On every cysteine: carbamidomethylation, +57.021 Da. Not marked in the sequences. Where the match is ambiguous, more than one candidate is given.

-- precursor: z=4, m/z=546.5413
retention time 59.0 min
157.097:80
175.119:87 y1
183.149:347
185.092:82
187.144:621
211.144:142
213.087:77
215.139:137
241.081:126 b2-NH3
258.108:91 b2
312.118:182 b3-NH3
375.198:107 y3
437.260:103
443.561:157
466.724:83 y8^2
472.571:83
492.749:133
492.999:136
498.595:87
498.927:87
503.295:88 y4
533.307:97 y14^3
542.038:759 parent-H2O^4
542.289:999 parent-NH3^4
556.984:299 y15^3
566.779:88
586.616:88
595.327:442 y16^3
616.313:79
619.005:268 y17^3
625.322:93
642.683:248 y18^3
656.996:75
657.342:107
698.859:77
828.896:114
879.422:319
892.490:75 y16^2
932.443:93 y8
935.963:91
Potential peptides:
* QEAADAALRVLIGENEKAER: 90%
Modified residues: none
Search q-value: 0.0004
Source protein: Double-stranded RNA-specific adenosine deaminase (ADAR, P55265)
Location: 782-801
Taxon: Homo sapiens
Neutral mass: 2182.136 Da
Order not fixed by the main ion series: Q1-E2, A7-I12, G13-E16, A18-E19

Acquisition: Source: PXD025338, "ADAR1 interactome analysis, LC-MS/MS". The sample derives from Homo sapiens. Recorded for this sample: strain: HEK-293T; material: cells. Digestion enzyme: trypsin. Fragmentation by HCD; spectra measured on Q Exactive.